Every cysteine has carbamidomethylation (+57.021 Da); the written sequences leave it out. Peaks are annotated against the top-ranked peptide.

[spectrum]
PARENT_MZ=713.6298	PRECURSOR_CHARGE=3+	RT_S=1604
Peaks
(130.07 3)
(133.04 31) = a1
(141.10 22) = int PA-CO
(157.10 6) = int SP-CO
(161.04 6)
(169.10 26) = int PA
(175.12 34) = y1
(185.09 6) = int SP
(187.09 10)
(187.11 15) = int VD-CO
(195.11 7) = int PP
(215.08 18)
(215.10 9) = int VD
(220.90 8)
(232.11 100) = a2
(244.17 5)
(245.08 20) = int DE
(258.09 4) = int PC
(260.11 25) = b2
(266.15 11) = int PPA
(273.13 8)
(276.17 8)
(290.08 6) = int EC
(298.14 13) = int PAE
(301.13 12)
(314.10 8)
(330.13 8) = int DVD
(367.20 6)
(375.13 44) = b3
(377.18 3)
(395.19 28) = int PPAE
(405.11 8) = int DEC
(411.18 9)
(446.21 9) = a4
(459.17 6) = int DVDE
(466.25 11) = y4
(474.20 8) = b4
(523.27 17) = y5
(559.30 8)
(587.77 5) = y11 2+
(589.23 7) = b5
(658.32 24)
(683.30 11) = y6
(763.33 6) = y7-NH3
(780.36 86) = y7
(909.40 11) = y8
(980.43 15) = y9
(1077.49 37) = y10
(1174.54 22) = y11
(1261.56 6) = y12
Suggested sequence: CVDVDECSPPAEPCGPGHR (0.99)
PTMs: only the fixed ones; Theoretical neutral mass: 2137.8616 Da; Error: +2.8 ppm; Explained intensity: 83%; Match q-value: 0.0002; Observed mass: 2137.868 Da

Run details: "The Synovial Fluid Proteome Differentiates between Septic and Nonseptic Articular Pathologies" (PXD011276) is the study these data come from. Sample source (organism): Equus caballus. The sample: material: synovial fluid; health: osteochondrosis; extract: ProteoMiner low-abundance protein enrichment, on-bead tryptic digest. The digest was prepared with trypsin. Spectra from Q Exactive.